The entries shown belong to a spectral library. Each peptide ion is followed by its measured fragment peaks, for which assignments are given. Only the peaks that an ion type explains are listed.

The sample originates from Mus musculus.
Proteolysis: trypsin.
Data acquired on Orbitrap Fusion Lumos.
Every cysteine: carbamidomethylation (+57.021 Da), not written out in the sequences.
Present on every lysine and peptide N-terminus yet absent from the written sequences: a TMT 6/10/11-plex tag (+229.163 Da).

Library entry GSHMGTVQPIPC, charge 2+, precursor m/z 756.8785
179.048,334 (y1+); 183.149,93 (int PI-CO); 211.144,16 (int PI); 228.134,35 (int VQ); 230.170,119 (whole tag); 276.101,999 (y2+)
287.191,38 (b1+); 339.202,31 (int QPI); 346.228,19 (a2+); 374.223,46 (b2+); 391.695,608 (b6-H2O++); 400.700,315 (b6++)
450.234,135 (b7++); 483.288,92 (a3+); 505.258,96 (b8-H2O++); 511.283,346 (b3+); 514.263,353 (b8++); 562.789,30 (b9++)
614.328,87 (a4+); 642.323,250 (b4+); 699.344,128 (b5+); 772.397,121 (a6+); 782.381,138 (b6-H2O+); 800.392,228 (b6+)
871.465,128 (a7+); 881.450,235 (b7-H2O+); 899.460,223 (b7+); 999.524,73 (a8+); 1009.510,27 (b8-H2O+); 1027.517,330 (b8+)
1124.569,44 (b9+); 1209.659,64 (a10+); 1237.654,60 (b10+)
Reliability: very high, 99%